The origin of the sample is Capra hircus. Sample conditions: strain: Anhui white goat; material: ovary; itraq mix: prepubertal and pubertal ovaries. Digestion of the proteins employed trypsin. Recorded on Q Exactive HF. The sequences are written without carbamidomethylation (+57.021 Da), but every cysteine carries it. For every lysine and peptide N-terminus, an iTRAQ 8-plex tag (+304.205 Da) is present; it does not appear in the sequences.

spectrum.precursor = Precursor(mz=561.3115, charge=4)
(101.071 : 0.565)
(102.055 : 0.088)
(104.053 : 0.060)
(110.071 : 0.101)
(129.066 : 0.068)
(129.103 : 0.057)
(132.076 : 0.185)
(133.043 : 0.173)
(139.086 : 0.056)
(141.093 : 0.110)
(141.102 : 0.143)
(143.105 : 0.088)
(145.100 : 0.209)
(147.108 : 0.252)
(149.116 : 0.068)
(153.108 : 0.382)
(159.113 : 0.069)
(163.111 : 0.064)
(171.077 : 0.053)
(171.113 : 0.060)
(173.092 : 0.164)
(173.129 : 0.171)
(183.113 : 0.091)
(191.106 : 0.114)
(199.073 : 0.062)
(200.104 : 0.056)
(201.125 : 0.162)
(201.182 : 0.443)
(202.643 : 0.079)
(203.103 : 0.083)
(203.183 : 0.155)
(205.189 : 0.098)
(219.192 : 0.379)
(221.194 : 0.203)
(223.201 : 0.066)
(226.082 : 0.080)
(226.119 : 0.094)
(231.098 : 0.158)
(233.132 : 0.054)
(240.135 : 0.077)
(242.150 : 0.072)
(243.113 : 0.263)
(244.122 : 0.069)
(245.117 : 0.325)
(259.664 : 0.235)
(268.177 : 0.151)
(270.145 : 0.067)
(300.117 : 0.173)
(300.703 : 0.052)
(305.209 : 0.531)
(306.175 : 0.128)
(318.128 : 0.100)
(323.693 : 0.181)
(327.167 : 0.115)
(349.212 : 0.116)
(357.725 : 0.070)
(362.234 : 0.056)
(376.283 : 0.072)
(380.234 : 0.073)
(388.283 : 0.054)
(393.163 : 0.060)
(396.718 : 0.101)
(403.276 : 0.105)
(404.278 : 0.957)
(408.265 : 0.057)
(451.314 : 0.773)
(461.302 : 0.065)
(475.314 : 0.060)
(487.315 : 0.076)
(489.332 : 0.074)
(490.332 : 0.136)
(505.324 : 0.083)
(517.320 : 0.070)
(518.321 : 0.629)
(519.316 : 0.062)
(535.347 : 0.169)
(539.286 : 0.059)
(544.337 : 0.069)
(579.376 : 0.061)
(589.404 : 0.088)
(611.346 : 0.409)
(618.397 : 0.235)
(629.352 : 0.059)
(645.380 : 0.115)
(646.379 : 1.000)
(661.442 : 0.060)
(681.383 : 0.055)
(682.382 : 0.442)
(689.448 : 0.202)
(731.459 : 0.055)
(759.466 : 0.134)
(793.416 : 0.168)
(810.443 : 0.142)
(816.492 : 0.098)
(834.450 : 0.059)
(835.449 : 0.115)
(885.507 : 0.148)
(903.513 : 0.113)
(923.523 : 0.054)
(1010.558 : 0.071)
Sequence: VNQIGSVTESIQACK 0.50; else VNQIGSVTESLQACK 0.50
Leucine and isoleucine cannot be told apart here.
Measured neutral mass: 2241.217 Da
Fragment annotation, assuming the first: 101.071 -> Q immonium, 102.055 -> E immonium, 133.043 -> C(cam) immonium, 300.117 -> internal TES-H2O, 305.209 -> tag ion, 306.175 -> y2^2+, 318.128 -> internal TES, 376.283 -> a1, 404.278 -> b1, 451.314 -> y1, 490.332 -> a2, 518.321 -> b2, 611.346 -> y2, 629.352 -> b3-NH3, 646.379 -> b3, 682.382 -> y3, 759.466 -> b4, 793.416 -> y4-NH3, 810.443 -> y4, 816.492 -> b5, 885.507 -> b6-H2O, 903.513 -> b6, 923.523 -> y5, 1010.558 -> y6